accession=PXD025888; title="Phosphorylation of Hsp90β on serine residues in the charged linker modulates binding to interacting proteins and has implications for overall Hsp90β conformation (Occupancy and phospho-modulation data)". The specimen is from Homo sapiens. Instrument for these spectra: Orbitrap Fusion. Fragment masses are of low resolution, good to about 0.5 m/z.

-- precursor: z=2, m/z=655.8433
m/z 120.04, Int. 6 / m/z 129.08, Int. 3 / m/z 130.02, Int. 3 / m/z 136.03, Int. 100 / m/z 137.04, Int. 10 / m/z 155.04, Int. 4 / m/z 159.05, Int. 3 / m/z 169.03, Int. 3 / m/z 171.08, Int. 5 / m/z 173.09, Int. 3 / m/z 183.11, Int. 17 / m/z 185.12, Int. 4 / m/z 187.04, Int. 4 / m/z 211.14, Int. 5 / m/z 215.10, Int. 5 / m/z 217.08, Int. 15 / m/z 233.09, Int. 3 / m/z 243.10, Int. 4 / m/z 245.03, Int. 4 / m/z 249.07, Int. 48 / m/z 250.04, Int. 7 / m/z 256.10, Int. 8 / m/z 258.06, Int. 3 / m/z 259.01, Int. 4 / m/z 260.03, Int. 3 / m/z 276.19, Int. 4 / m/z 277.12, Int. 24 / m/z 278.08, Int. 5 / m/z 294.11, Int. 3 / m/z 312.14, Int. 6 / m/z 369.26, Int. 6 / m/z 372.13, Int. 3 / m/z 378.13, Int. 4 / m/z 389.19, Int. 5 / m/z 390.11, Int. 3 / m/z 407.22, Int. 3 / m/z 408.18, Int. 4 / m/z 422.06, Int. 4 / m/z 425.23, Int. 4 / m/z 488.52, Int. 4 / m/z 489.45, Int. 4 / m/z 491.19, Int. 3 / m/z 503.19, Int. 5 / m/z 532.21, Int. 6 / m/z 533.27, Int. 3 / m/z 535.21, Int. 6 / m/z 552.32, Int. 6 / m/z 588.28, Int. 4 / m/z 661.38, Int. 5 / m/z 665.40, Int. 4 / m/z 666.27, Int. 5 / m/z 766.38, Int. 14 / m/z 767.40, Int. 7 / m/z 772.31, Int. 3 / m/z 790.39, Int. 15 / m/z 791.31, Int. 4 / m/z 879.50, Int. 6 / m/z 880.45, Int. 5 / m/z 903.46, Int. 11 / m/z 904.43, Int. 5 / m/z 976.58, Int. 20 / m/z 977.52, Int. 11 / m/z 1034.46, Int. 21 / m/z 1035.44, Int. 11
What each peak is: 249.07 a2, 277.12 b2, 1034.46 y8, 790.39 y6, 1035.44 y8 isotope, 903.46 y7, 256.10 y2, 532.21 y4, 369.26 y3, 904.43 y7 isotope, 661.38 y5, 503.19 b4-H2O, 791.31 y6 isotope, 408.18 b3, 155.04 y1, 533.27 y4 isotope, 772.31 y6-H2O
Rank 1: YLMIEEYLTK[Label:13C(6)15N(2)]
Conf.: high
Not ruled out: none in contention
PTMs: a heavy SILAC label on K10
Monoisotopic mass: 1309.6719 Da
Error: +0.1 ppm
Explained intensity: 34%
From protein: BAG family molecular chaperone regulator 3 (BAG3, O95817)
Observed mass: 1309.672 Da
Order not fixed by the main ion series: Y1-L2